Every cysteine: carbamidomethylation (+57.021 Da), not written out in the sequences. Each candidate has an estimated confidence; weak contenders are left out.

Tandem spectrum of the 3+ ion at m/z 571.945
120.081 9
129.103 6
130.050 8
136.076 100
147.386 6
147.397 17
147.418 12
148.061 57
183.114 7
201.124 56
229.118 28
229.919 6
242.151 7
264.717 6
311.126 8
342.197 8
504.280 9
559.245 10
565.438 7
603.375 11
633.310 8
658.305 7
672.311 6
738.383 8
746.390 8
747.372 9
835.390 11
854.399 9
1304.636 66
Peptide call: DIIQYIADKEDVYE
Confidence: strong
PTMs: none; Explained intensity: 66%; Cleavages seen: 5 of 13; Order taken from the database: D1-I2, Q4-D11
Matched peaks:
* 148.061 = y1
* 311.126 = y2
* 229.118 = b2
* 342.197 = b3
* 1304.636 = b11
* 130.050 = y1-H2O
* 201.124 = a2
* 242.151 = internal-IQ
* 136.076 = immonium Y

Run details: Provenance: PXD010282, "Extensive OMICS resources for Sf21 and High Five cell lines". Species in the dataset: Spodoptera frugiperda and Trichoplusia ni. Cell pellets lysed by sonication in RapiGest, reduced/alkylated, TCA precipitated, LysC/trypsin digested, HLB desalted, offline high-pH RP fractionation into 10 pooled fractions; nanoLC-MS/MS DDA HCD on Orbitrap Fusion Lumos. Sample conditions: strain: High Five; material: cells; extract: tryptic peptides, high pH reversed-phase prefractionated; method: MaxQuant Andromeda peak list, HCD FTMS. Digest: trypsin. Fragment peaks have been charge-reduced to 1+ wherever their charge could be determined.